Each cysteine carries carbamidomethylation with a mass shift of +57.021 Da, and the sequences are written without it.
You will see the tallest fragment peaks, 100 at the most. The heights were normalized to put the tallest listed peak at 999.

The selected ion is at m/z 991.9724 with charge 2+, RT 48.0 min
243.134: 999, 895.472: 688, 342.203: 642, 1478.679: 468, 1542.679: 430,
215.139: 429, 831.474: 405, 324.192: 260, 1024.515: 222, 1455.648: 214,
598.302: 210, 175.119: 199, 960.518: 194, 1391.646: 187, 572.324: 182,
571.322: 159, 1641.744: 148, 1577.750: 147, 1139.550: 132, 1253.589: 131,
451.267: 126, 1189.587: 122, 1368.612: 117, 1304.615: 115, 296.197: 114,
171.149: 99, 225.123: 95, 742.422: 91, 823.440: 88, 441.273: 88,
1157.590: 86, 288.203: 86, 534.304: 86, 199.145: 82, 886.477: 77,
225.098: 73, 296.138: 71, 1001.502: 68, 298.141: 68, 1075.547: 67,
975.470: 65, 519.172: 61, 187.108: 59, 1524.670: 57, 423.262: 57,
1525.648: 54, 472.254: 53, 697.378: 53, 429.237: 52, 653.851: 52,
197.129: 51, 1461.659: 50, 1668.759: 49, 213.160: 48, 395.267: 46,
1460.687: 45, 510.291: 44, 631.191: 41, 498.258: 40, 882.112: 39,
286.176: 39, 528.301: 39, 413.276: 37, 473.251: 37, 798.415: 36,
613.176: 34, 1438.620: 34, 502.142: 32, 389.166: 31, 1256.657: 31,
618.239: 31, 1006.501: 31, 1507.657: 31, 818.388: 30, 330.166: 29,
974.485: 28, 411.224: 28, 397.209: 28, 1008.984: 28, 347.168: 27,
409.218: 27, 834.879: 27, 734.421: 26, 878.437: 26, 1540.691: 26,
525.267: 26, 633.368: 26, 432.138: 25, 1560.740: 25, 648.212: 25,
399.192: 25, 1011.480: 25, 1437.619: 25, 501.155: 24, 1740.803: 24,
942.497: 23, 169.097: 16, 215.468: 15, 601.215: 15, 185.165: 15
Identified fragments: y1+ +R (175.119), y2+ +L (288.203), y3+ +Y (451.267), y4+ +M[Oxidation] (598.302), y5+ +V (697.378), y6+ +T (798.415), y7+ +P (895.472), y8+ +E (1024.515), y9+ +D (1139.550), y10+ +N (1253.589), y11+ +D (1368.612), y12+ +S (1455.648), y13+ +S (1542.679), y14+ +V (1641.744), y15+ +V (1740.803), b2+ +EL (243.134), b3+ +V (342.203), b4+ +V (441.273), b5+ +S (528.301), y4-CH4SO+ (534.304), y5-CH4SO+ (633.368), y6-CH4SO+ (734.421), y7-CH4SO+ (831.474), y7-NH3+ (878.437), y8-CH4SO+ (960.518), y8-H2O+ (1006.501), y9-CH4SO+ (1075.547), y10-CH4SO+ (1189.587), y11-CH4SO+ (1304.615), y12-CH4SO+ (1391.646), y12-H2O+ (1437.619), y12-NH3+ (1438.620), y13-CH4SO+ (1478.679), y13-H2O+ (1524.670), y13-NH3+ (1525.648), y14-CH4SO+ (1577.750), b2-H2O+ (225.123), b3-H2O+ (324.192), b4-H2O+ (423.262), b5-H2O+ (510.291), a2+ (215.139), a4+ (413.276), int(VS-H2O) (169.097), int(VV-CO) (171.149), int(LV-CO) (185.165), int(VS) (187.108), int(VV) (199.145), int(LV) (213.160), int(VVS) (286.176), int(VSSD) (389.166), int(SDND) (432.138)
Ranked matches:
1) ELVVSSDNDEPTVM[Oxidation]YLR [confident]
Mods: oxidation on M14 | Error: -0.0 ppm | Intensity explained: 77% | Bond coverage: 15 of 16 | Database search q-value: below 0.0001 | Protein: DNA-directed RNA polymerase subunit alpha (rpoA, Q0RRP3) | Position in protein: 82-98 | Organism: Frankia alni | Order not shown by the fragments: E1-L2

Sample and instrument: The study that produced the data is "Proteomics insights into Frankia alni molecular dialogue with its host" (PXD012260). Sampled organism(s): Frankia alni ACN14a. The sample: strain: ACN14a. Cleavage enzyme: trypsin. Instrument: Q Exactive.